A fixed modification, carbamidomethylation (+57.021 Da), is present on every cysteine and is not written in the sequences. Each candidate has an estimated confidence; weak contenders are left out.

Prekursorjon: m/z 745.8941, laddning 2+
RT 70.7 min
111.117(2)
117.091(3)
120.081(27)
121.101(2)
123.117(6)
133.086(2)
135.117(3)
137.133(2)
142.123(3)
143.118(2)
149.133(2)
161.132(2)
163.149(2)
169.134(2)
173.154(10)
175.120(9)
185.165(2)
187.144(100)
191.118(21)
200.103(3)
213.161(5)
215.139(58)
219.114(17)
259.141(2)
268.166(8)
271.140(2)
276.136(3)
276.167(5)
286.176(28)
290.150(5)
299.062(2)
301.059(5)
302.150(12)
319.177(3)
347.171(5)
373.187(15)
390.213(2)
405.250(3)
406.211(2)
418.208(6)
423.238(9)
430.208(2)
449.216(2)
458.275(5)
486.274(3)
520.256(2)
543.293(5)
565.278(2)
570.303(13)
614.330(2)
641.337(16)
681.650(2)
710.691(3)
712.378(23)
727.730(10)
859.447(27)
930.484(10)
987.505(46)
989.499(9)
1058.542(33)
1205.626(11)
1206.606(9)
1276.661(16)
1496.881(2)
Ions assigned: 175.120 [y1], 276.167 [y2], 423.238 [y3], 570.303 [y4], 641.337 [y5], 712.378 [y6], 859.447 [y7], 930.484 [y8], 987.505 [y9], 1058.542 [y10], 215.139 [b2], 286.176 [b3], 259.141 [y2-NH3], 406.211 [y3-NH3], 268.166 [b3-H2O], 486.274 [b5-H2O], 543.293 [b6-H2O], 614.330 [b7-H2O], 187.144 [a2], 191.118 [AF-CO internal], 200.103 [AGA internal], 219.114 [AF internal], 276.136 [FAG internal], 290.150 [AFA internal], 347.171 [AFAG internal], 120.081 [imm F]
Proposed peptide: TIAFAGAFAAFFTR
Probability: 99%
Elemental formula: C73H103N17O17; Monoisotopic mass: 1489.7718 Da; Precursor error: +1.2 ppm; Share of listed intensity explained: 73%; Cleavages seen: 12 of 13; Source protein: Transketolase-like protein 2 (TKTL2, Q9H0I9); Position in protein: 386-399; Neutral mass: 1489.774 Da; Residues whose order the peaks leave open: T1-I2

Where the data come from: The sample was taken from Homo sapiens. Enzyme used for proteolysis: trypsin. Dissociation method: HCD.